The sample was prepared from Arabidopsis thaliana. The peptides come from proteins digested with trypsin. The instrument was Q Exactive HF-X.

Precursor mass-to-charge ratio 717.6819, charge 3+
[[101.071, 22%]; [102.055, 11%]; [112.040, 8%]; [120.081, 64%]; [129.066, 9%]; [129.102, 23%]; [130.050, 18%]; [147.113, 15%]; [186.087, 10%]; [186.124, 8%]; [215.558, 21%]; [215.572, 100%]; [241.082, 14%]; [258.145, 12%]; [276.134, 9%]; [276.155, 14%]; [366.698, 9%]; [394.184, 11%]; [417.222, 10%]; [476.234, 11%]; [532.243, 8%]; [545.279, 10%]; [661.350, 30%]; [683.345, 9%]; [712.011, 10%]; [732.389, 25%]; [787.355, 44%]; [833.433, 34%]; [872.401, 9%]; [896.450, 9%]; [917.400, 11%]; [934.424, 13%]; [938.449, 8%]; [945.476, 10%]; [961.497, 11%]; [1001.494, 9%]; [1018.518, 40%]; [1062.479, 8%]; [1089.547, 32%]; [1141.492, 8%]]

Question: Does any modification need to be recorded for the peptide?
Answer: Yes, it bears acetylation on the N-terminus.

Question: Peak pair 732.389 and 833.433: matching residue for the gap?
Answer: Between the peaks lies a gap of 101.044, matching threonine (T), for which the residue mass is 101.048.

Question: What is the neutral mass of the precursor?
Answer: Neutral mass = 3 × (m/z − 1.00728) = 2150.024 Da.

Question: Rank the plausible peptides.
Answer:
1. [Acetyl]-SETNKNAFQAGQTAGKAEEK | confident

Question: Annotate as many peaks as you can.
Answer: 147.113 -> y1 +K, 276.155 -> y2 +E, 476.234 -> y4 +AE, 661.350 -> y6 +GK, 732.389 -> y7 +A, 366.698 -> y7++, 833.433 -> y8 +T, 417.222 -> y8++, 961.497 -> y9 +Q, 1018.518 -> y10 +G, 1089.547 -> y11 +A, 545.279 -> y11++, 896.450 -> y17++, 130.050 -> b1 +[Acetyl]-S, 787.355 -> b7, 394.184 -> b7++, 934.424 -> b8 +F, 1062.479 -> b9 +Q, 938.449 -> b18++, 129.102 -> y1-H2O, 258.145 -> y2-H2O, 1001.494 -> y10-NH3, 241.082 -> b2-H2O, 917.400 -> b8-NH3, 102.055 -> a1, 712.011 -> parent-NH3+++, 129.066 -> AG internal, 186.087 -> NA internal, 186.124 -> GK internal, 276.134 -> FQ internal, 101.071 -> Q immonium, 120.081 -> F immonium

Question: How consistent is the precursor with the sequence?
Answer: Theory gives m/z 717.6819; the error is then -0.1 ppm.

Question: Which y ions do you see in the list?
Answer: y1, y2, y4, y6, y7, y8, y9, y10, y11 and y17.